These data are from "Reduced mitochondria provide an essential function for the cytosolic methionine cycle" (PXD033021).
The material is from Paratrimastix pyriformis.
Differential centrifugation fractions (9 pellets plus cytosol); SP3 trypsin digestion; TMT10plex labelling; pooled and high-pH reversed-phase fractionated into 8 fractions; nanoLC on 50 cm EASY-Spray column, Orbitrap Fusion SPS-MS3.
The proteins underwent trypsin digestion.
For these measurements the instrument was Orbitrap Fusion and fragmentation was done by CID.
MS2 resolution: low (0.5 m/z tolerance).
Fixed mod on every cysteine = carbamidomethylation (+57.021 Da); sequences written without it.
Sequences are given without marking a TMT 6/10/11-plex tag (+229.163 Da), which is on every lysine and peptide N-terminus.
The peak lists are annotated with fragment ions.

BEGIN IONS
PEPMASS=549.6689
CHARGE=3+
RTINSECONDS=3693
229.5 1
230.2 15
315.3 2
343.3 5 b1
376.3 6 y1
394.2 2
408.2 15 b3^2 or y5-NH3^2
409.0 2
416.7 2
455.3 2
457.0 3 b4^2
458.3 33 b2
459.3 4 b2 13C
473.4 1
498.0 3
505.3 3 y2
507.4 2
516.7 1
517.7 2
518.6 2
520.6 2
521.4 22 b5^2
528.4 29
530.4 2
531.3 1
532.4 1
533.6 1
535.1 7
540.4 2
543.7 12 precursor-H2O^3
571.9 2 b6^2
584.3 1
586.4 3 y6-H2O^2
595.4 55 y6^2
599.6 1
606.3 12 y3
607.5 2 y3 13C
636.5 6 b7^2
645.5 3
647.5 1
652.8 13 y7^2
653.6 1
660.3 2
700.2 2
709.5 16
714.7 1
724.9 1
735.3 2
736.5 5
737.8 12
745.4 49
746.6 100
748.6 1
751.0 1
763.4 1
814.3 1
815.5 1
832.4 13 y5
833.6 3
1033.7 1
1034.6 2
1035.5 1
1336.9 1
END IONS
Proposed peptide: IDKPETEK
Confidence in the match: 99%
PTMs: only the fixed ones | Elemental formula: C65[13C]12H130N13[15N]3O22 | Calculated mass: 1645.9859 Da | Error: -0.6 ppm | Share of listed intensity explained: 42% | Bonds covered: 7 of 7 | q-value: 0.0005 | Source protein: 6-phosphogluconate dehydrogenase, decarboxylating (PAPYR_3116, A0ABQ8UR16) | Residues: 634-641 | Stretches of unproven order: none